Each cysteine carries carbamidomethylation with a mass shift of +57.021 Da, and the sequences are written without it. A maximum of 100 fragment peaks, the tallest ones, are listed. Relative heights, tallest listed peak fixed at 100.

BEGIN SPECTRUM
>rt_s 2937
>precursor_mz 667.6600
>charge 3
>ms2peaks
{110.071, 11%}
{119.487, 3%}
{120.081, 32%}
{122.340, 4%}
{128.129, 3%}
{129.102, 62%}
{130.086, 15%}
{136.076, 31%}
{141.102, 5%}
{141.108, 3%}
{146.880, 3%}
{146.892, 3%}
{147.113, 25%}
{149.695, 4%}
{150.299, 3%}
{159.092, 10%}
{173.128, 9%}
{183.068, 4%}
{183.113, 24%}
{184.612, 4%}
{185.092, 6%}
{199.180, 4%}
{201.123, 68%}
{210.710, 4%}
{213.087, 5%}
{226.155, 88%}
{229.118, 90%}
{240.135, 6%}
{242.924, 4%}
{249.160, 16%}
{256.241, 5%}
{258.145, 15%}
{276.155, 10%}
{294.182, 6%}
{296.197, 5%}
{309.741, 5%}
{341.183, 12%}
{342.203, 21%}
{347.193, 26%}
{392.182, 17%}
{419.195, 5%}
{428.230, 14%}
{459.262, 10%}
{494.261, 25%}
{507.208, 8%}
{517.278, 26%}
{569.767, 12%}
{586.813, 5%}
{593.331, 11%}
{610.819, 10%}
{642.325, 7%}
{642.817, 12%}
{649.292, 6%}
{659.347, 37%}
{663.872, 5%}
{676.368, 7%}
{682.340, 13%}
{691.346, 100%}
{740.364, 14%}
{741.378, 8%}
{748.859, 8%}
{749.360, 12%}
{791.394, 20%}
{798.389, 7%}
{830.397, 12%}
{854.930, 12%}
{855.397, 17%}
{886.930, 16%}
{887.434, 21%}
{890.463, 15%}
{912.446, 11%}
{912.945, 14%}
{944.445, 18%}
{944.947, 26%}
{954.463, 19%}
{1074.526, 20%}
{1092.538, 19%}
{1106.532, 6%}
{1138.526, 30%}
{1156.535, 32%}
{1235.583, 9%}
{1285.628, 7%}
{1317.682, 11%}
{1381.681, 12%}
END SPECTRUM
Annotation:
ion	m/z
y1 +K	147.11
y2 +E	276.16
y3 +A	347.19
y4 +F	494.26
y5 +V	593.33
y6 +M[Oxidation]	740.36
y7 +D	855.40
y8 +V	954.46
y9 +W[Oxidation]	1156.54
y10++ +K	642.82
y11 +P	1381.68
y11++	691.35
y12++ +D	748.86
y13++ +Y	830.40
y14++ +L	886.93
y15++ +D	944.45
b2 +ID	229.12
b3 +L	342.20
y1-H2O	129.10
y1-NH3	130.09
y2-H2O	258.15
y6-CH4SO	676.37
y7-CH4SO	791.39
y7-H2O++	419.20
y8-CH4SO	890.46
y9-CH4SO	1092.54
y9-H2O	1138.53
y9-H2O++	569.77
y10-CH4SO++	610.82
y11-CH4SO	1317.68
y11-CH4SO++	659.35
y11-H2O++	682.34
y13-CH4SO++	798.39
y14-CH4SO++	854.93
y15-CH4SO++	912.45
a2	201.12
internal-DP-CO	185.09
internal-DP	213.09
internal-PK	226.16
internal-DPK	341.18
internal-DLY	392.18
internal-PKW[Oxidation]	428.23
internal-DLYD	507.21
internal-PKW[Oxidation]VD	642.33
imm. F	120.08
imm. Y	136.08
imm. W	159.09
y12++ isotope	749.36
y14++ isotope	887.43
y15-CH4SO++ isotope	912.95
y15++ isotope	944.95
Peptide call: IDLYDPKW[Oxidation]VDM[Oxidation]VFAEK
P(correct): 90%
Molecular formula: C93H137N19O28S; Monoisotopic mass: 1999.9601 Da; Precursor mass error: -1.0 ppm; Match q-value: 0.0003; Observed mass: 1999.958 Da; Stretches of unproven order: none

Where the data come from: Sample organism: Prevotella intermedia ATCC 25611 = DSM 20706. Recorded for this sample: strain: ATCC 25611. Digestion was done with trypsin. The peptides were measured on Orbitrap Fusion Lumos.